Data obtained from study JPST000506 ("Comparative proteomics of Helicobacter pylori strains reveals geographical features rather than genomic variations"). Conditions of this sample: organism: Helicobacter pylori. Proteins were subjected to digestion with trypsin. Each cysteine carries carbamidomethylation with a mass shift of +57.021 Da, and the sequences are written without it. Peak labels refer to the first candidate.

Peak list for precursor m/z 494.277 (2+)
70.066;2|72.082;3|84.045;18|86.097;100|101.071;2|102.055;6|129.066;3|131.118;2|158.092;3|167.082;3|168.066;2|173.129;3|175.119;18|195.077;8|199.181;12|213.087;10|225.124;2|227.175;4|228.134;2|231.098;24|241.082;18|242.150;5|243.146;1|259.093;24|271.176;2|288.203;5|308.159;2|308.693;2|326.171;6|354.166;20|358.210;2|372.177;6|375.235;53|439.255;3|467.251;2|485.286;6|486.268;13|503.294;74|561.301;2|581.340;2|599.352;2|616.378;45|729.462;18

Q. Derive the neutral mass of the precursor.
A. It comes to 986.539 Da, via (m/z − 1.00728) × 2.

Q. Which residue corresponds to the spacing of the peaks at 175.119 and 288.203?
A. With a residue mass of 113.084, leucine or isoleucine (L/I) matches the gap of 113.084.

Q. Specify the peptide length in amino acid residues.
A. A total of 8 residues.

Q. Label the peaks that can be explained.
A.
86.097  immonium L/I
503.294  y4
375.235  y3
616.378  y5
259.093  b2
231.098  a2
354.166  b3-H2O
241.082  b2-H2O
175.119  y1
729.462  y6
84.045  immonium E-H2O
486.268  y4-NH3
199.181  int(LL-CO)
102.055  a1
485.286  y4-H2O
372.177  b3
242.150  int(LQ)
288.203  y2
227.175  int(LL)
158.092  y1-NH3
467.251  b4-H2O
358.210  y3-NH3
599.352  y5-NH3
101.071  immonium Q
308.693  y5++
271.176  y2-NH3
243.146  y4-H2O++

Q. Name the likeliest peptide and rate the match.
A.
1. EELLQSIR | 99%